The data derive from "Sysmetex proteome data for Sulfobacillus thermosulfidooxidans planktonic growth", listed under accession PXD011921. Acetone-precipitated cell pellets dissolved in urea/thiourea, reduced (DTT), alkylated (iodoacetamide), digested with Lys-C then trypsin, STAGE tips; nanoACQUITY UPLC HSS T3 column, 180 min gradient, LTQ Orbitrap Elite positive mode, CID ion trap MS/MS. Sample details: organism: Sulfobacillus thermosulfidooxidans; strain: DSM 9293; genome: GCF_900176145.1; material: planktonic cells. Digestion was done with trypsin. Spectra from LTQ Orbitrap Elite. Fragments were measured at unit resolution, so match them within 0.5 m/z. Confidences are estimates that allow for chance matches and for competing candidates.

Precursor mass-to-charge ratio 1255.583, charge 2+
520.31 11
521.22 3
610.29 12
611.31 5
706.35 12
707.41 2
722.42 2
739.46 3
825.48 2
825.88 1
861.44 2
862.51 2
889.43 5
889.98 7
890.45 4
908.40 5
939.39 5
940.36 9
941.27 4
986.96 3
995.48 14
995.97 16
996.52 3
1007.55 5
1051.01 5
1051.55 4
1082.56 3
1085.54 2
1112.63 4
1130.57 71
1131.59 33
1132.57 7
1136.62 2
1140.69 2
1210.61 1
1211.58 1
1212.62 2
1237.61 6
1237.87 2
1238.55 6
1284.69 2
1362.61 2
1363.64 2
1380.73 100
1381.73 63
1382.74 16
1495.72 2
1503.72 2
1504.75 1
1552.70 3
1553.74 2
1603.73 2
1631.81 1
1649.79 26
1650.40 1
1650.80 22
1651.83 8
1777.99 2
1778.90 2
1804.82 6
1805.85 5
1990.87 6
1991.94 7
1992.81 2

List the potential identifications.
MFIEPDKPGDPFEVSDADTMLR
Confidence: firm, 99%
Competing matches: none close

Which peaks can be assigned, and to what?
1380.73 = y12+, 1130.57 = b10+, 1381.73 = y12+ iso1, 1131.59 = b10+ iso1, 1649.79 = y15+, 995.48 = y18++, 706.35 = y6+, 520.31 = y4+, 940.36 = b8-H2O+, 1991.94 = b18+ iso1, 1804.82 = b16+, 1990.87 = b18+, 1805.85 = b16+ iso1, 908.40 = y8+, 889.43 = y16++, 1051.01 = y19-H2O++, 1007.55 = y9+, 1112.63 = b10-H2O+, 941.27 = b8-H2O+ iso1, 1552.70 = y14+, 521.22 = b4+, 739.46 = y13-H2O++, 1553.74 = y14+ iso1, 1136.62 = y10+, 1363.64 = y12-NH3+, 1362.61 = y12-H2O+, 861.44 = b7+, 707.41 = y6+ iso1, 1503.72 = b13+, 1504.75 = b13+ iso1